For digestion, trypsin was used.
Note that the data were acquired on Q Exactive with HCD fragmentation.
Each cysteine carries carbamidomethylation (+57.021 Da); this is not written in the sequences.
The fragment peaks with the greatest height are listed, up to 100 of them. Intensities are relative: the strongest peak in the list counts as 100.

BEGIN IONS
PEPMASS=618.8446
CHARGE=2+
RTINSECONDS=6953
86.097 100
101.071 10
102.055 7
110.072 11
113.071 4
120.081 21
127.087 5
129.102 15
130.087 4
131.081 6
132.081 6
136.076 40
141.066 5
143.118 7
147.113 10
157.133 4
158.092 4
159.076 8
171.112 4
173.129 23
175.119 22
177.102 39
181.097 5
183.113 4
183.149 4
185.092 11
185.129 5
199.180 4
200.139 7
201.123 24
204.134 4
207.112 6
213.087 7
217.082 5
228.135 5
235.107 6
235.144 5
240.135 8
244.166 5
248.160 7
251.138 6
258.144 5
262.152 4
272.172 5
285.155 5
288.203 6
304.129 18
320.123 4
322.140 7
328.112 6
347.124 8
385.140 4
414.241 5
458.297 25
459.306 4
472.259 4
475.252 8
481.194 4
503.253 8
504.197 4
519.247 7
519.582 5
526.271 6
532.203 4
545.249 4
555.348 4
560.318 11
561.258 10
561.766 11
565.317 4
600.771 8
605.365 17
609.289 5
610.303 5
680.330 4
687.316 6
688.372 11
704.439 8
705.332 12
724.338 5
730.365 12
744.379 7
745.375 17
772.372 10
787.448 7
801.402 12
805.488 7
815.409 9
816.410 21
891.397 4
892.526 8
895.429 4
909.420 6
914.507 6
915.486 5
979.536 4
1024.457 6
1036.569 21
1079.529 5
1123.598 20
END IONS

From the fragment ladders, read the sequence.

The precursor at m/z 618.8446 with charge 2+ has a neutral mass of 1235.675 Da.

y ladder as read from the C-terminus, with water plus a proton (19.018) as the base:
y1 147.113: +128.095 = K
y2 248.160: +101.047 = T
y4 458.297: +210.137 = possibly L/I + P (order not shown)
y5 605.365: +147.068 = F
y6 704.439: +99.074 = V
y7 805.488: +101.049 = T
y9 979.536: +174.048 = a mass that would fit S + S
y10 1036.569: +57.033 = G
y11 1123.598: +87.029 = S
Beyond the last y ion, up to the whole peptide (MH+): 113.08 = L/I

Reading the b ions from the N-terminus, with a proton (1.007) as the start:
b2 201.123: +200.116 = possibly L/I + S, or T + V (order not shown)
b3 258.144: +57.021 = G

What the steps support is LSG<174.048>TVF<210.137>TK; they leave the rest open. Read L as L or I.

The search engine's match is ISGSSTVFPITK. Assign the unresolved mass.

174.048: SS, 174.064 by calculation
210.137: PI, 210.137 by calculation
The peptide's calculated mass is 1235.676 Da.

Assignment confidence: 0.99
Explained peaks:
  147.113 y1
  248.160 y2
  458.297 y4
  605.365 y5
  704.439 y6
  805.488 y7
  979.536 y9
  1036.569 y10
  1123.598 y11
  201.123 b2
  258.144 b3
  129.102 y1-H2O
  130.087 y1-NH3
  183.113 b2-H2O
  240.135 b3-H2O
  173.129 a2
  86.097 immonium L/I
  120.081 immonium F